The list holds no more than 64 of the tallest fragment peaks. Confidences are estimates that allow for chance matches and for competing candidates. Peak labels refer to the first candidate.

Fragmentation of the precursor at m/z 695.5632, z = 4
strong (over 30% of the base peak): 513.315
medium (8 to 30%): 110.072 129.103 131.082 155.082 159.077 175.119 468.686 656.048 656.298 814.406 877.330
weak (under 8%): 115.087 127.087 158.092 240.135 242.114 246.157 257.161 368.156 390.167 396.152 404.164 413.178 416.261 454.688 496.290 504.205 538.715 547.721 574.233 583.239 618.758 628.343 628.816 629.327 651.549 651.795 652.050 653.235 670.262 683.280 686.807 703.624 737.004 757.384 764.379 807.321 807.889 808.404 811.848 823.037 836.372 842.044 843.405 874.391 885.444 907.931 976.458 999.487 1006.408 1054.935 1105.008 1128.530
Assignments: immonium H 110.072 | int(PG-CO) 127.087 | a2 131.082 | int(PG) 155.082 | y1-NH3 158.092 | b2 159.077 | y1 175.119 | int(PGS) 242.114 | y2 246.157 | y5 2+ 257.161 | int(PGSGN) 413.178 | y4 416.261 | y5-NH3 496.290 | y5 513.315 | b11-H2O 2+ 538.715 | b11 2+ 547.721 | b12-H2O 2+ 574.233 | b12 2+ 583.239 | y6 628.343 | y12 2+ 628.816 | y26 4+ 656.048 | y26 4+ M+1 656.298 | y21 3+ 737.004 | y7 757.384 | y15 2+ 764.379 | y16 2+ 807.889 | y8 814.406 | y24 3+ 823.037 | y25 3+ 842.044 | y17 2+ 843.405 | y26 3+ 874.391 | y9 885.444 | y18 2+ 907.931 | y19 2+ 976.458 | y10 999.487 | y21 2+ 1105.008 | y11 1128.530
Sequence: SAPGSGNPC(cam)HEASAAQ(deam)KENAGEDPGLAR
ID confidence: 99%
Also possible: none
Molecular formula: C111H175N37O45S | Precursor error: -1.0 ppm | Matched intensity: 72% | Source protein: Dermcidin (DCD, P81605) | Residues: 26-53 | Organism: Homo sapiens

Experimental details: The biological material was derived from Homo sapiens. Development of a multiplex selected reaction monitoring assay for 15 human tissue kallikreins using synthetic heavy-labeled peptides. Performance was tested on several mass spectrometers and on seminal plasma, sweat and cervico-vaginal fluid. The sample: material: sweat. Ion dissociation was performed by HCD.